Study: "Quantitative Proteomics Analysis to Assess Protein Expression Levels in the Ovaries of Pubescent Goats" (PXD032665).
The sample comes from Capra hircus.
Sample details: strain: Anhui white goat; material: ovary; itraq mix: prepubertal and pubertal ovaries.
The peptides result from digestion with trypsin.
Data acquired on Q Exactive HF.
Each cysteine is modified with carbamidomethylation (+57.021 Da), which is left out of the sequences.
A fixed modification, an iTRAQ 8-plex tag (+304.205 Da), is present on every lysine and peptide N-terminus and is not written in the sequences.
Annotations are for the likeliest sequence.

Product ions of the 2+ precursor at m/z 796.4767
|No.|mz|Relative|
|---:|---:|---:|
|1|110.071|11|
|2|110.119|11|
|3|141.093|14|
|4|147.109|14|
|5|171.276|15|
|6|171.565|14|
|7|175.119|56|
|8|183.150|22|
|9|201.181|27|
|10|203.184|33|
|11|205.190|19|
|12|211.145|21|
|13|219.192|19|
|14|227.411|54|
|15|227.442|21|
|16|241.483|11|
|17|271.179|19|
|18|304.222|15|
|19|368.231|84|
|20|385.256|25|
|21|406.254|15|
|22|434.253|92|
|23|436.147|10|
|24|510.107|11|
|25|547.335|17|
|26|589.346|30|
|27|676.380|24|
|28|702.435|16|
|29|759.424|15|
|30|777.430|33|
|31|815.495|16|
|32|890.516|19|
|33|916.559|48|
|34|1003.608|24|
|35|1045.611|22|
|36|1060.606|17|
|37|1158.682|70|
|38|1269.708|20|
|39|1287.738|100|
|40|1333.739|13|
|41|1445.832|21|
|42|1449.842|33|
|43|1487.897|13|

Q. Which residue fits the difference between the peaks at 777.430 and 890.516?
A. Difference 113.086, in line with leucine or isoleucine (L/I) (residue mass 113.084).

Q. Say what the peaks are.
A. b1+ = 434.253, y3-NH3+ = 368.231, y10+ = 1158.682, y1+ = 175.119, y8+ = 916.559, b4+ = 777.430, y5+ = 589.346, y3+ = 385.256, b6+ = 1003.608, b3+ = 676.380, y9+ = 1045.611, internal PL-CO = 183.150, internal PL = 211.145, b5+ = 890.516, y2-NH3+ = 271.179, b7+ = 1060.606, b2+ = 547.335, y6+ = 702.435, a1+ = 406.254, b4-H2O+ = 759.424

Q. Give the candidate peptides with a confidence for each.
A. {"ELETLLGFPLR": 0.90}